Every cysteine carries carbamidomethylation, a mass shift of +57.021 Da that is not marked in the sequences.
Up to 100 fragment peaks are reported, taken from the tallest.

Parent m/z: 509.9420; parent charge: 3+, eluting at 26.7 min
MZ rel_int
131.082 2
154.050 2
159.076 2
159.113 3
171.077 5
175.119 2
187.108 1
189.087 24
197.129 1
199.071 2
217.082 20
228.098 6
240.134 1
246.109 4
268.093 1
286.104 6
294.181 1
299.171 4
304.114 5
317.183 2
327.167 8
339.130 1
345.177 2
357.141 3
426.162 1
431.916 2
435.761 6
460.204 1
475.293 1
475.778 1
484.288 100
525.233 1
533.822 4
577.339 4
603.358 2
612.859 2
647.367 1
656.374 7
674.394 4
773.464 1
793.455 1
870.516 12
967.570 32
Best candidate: SESASVPPVAQTAKR
Estimated confidence: 99%
Chemical formula: C64H110N20O23 | Error: -0.7 ppm | Matched intensity: 90% | Bond coverage: 10 of 14 | Protein match: Uncharacterized protein (cbdbA1132, A0A916KMT0) | Neutral mass: 1526.804 Da
Assignments: internal-SA-CO (131.082), internal-SA (159.076), internal-SV-CO (159.113), y1 (175.119), internal-SV (187.108), a2 (189.087), internal-VP (197.129), b2-H2O (199.071), b2 (217.082), internal-SAS-H2O (228.098), internal-SAS (246.109), b3-H2O (286.104), internal-VPP (294.181), internal-VAQ (299.171), b3 (304.114), internal-SASV (345.177), b4-H2O (357.141), y8^2 (435.761), y9-NH3^2 (475.778), y9^2 (484.288), y10^2 (533.822), y11^2 (577.339), y5 (603.358), y12^2 (612.859), y13-H2O^2 (647.367), y13^2 (656.374), y6 (674.394), y7 (773.464), y8 (870.516), y9 (967.570)

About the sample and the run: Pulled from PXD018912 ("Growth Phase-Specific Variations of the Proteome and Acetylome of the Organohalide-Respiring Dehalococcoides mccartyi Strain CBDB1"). The sample was prepared from Dehalococcoides mccartyi CBDB1. The sample: strain: CBDB1; material: cells; medium: carbonate-buffered synthetic medium with acetate, hydrogen and 1,2,3-trichlorobenzene. The peptides result from digestion with trypsin.